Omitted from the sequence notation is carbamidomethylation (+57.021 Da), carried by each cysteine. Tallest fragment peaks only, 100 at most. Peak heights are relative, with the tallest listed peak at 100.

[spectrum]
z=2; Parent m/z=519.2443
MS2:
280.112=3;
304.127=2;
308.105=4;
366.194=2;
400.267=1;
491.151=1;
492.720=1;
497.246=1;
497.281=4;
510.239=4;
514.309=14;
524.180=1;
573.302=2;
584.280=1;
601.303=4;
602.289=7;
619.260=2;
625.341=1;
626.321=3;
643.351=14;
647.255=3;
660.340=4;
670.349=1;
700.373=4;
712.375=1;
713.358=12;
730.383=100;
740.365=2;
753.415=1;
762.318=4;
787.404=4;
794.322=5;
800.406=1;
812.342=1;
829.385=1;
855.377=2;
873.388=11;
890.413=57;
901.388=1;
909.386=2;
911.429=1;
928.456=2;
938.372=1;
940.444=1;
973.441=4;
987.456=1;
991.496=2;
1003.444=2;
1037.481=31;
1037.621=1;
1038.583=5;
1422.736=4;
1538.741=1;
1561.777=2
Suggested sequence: FCSENRPK
Chance of being right: 99%
Precursor mass error: -1.9 ppm; Matched intensity: 77%; Peptide ends: one end was not made by the enzyme; Residues the ladder does not order: P7-K8
Peak assignments: {"a2": 280.11, "b2": 308.11, "y3": 400.27, "internal CSEN": 491.15, "internal ENRP": 497.25, "y4-NH3": 497.28, "p-H2O++": 510.24, "y4": 514.31, "b4": 524.18, "y5-H2O": 625.34, "y5-NH3": 626.32, "y5": 643.35, "y6-H2O": 712.38, "y6-NH3": 713.36, "y6": 730.38, "b6": 794.32, "y7-NH3": 873.39, "y7": 890.41, "p": 1037.48}

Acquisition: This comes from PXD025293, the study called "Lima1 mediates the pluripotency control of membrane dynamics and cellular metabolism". Source organism: Mus musculus. The sample: treatment: proximity-dependent biotinylation of Lima1 interactors; extract: anti-biotin antibody enrichment of biotinylated peptides. Peptides were produced with trypsin as the protease. The data come from timsTOF Pro. Fragment peaks have been charge-reduced to 1+ wherever their charge could be determined.